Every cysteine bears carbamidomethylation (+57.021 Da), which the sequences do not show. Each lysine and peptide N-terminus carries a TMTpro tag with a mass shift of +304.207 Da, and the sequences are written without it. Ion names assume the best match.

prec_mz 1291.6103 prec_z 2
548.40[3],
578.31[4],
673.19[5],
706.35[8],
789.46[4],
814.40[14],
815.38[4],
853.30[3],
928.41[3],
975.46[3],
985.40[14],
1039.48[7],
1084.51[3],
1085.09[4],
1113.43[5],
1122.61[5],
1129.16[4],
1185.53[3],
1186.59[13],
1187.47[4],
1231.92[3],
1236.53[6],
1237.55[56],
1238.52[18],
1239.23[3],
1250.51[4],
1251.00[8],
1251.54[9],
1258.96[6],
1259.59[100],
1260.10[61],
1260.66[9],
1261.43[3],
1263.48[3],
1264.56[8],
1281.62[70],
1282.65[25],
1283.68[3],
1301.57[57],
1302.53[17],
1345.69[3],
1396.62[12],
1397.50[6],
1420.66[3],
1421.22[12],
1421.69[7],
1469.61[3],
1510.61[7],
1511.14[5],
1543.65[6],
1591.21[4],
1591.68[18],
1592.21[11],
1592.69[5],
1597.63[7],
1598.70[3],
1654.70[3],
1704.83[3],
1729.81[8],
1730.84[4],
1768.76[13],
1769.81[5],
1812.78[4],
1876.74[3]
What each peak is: 578.31 b2 | 706.35 b3 | 814.40 y7 | 815.38 y7+i | 853.30 b4 | 928.41 y8 | 985.40 y9 | 1039.48 b5 | 1113.43 y10 | 1186.59 b6 | 1187.47 b6+i | 1264.56 y12-17 | 1281.62 y12 | 1301.57 b7 | 1302.53 b7+i | 1396.62 y13 | 1397.50 y13+i | 1469.61 b9 | 1543.65 y14 | 1597.63 b10 | 1598.70 b10+i | 1654.70 b11 | 1729.81 y15 | 1730.84 y15+i | 1768.76 b12 | 1769.81 b12+i | 1876.74 y16
Candidates:
* CIQM[Oxidation]WFDPAQGNPNEEVAR (99%)
PTMs: oxidation on M4 | Chemical formula: C105[13C]7H169N29[15N]2O35S2 | Monoisotopic mass: 2581.2014 Da | Precursor mass error: +1.8 ppm | Share of listed intensity explained: 41% | Bond coverage: 10 of 18 | Source protein: Folate receptor alpha (FOLR1, F7BP60) | Precursor neutral mass: 2581.206 Da | Residues the ladder does not order: C1-I2, P8-A9, P13-R19

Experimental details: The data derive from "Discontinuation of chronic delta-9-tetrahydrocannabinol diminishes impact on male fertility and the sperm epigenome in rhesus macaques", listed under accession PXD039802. The sample under study is from Macaca mulatta. Experimental condition: run type: fraction series; material: seminal fluid; mixed conditions: pre-THC, moderate THC, heavy THC and post-discontinuation samples plus pooled reference. The protease here was trypsin. Mass spectrometer: Orbitrap Fusion. The fragment scans are low resolution (about ±0.5 m/z).